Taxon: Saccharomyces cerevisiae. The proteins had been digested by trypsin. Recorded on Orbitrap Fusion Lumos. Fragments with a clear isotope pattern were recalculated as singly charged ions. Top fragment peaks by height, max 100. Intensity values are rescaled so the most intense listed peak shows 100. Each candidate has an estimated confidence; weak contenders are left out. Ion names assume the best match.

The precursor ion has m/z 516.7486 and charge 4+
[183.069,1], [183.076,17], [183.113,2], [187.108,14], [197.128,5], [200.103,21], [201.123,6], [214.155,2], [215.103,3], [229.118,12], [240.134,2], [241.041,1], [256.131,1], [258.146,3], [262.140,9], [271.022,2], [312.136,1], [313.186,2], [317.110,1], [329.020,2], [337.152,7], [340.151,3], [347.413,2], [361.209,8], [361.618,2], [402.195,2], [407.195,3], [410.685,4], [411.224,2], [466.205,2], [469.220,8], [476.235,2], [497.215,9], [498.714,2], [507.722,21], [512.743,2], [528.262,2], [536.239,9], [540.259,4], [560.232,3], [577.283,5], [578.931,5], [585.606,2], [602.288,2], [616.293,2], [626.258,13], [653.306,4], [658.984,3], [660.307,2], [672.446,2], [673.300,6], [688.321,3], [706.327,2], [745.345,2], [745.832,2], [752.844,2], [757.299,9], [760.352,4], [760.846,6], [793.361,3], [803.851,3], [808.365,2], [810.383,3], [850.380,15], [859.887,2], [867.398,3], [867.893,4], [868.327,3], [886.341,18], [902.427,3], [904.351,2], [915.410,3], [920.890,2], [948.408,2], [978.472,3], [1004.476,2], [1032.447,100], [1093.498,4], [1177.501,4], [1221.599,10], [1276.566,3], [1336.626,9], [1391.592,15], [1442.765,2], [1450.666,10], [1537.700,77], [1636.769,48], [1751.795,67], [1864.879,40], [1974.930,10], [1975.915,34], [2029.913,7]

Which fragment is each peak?
262.14 y2, 361.21 y3, 476.24 y4, 577.28 y5, 706.33 y6, 793.36 y7, 850.38 y8, 978.47 y9, 1093.50 y10, 1221.60 y11, 1336.63 y12, 1450.67 y13, 1537.70 y14, 1636.77 y15, 1751.80 y16, 1864.88 y17, 200.10 b2, 313.19 b3, 688.32 y6-H2O, 660.31 y12-NH3^2+, 760.35 y14-H2O^2+, 760.85 y14-NH3^2+, 867.40 y16-H2O^2+, 867.89 y16-NH3^2+, 1974.93 y18-H2O, 1975.92 y18-NH3, 183.08 b2-NH3, 187.11 internal VS, 201.12 internal LD-CO, 215.10 internal DV, 229.12 internal LD, 317.11 internal SND

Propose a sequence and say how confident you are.
AQLDVSNDKDKGSETDVDK
Match probability: 0.99

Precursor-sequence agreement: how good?
Theoretical m/z 516.7486; mass error -0.1 ppm.

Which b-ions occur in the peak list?
b2 and b3.